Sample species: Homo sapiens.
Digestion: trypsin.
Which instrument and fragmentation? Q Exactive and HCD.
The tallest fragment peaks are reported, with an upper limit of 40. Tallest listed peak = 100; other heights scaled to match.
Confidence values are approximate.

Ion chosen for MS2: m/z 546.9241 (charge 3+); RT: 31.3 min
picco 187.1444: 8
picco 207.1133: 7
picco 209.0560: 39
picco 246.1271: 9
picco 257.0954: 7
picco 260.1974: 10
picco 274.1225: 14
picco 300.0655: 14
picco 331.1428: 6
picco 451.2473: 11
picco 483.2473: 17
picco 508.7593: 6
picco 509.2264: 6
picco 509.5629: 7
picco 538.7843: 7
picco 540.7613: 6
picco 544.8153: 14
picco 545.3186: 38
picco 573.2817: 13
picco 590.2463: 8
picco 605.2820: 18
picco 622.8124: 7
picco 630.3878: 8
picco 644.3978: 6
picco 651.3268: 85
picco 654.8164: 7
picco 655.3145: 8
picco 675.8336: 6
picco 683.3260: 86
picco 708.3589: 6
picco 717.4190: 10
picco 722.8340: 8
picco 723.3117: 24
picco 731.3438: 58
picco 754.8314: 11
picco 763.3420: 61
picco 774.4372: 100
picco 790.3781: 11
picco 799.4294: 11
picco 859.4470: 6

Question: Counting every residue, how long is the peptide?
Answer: 14 amino acid residues.

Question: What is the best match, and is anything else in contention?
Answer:
#1 IC(+57.02)GVEDAVSEM(+15.99)TRR [high, 99%]

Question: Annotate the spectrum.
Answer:
y(12) 2+: 683.3260
y(12)-CH4SO 2+: 651.3268
y(13) 2+: 763.3420
y(13)-CH4SO 2+: 731.3438
y(10) 2+: 605.2820
y(8) 2+: 483.2473
b(2): 274.1225
y(10)-CH4SO 2+: 573.2817
y(13)-NH3 2+: 754.8314
y(8)-CH4SO 2+: 451.2473
a(2): 246.1271
y(11) 2+ isotope: 655.3145
y(11) 2+: 654.8164
y(11)-CH4SO 2+: 622.8124
y(9) 2+: 540.7613
y(9)-CH4SO 2+: 508.7593
b(3): 331.1428

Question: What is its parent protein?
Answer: Phosphoserine phosphatase (PSPH, P78330), residues 37 to 50.

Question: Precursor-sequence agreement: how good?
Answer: The m/z should be 546.9240 in theory, so the error is +0.2 ppm.

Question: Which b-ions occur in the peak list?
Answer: b2 and b3.

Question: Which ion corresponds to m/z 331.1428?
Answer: At m/z 331.1428: b(3), corresponding to the first 3 residues (ICG), charge 1+.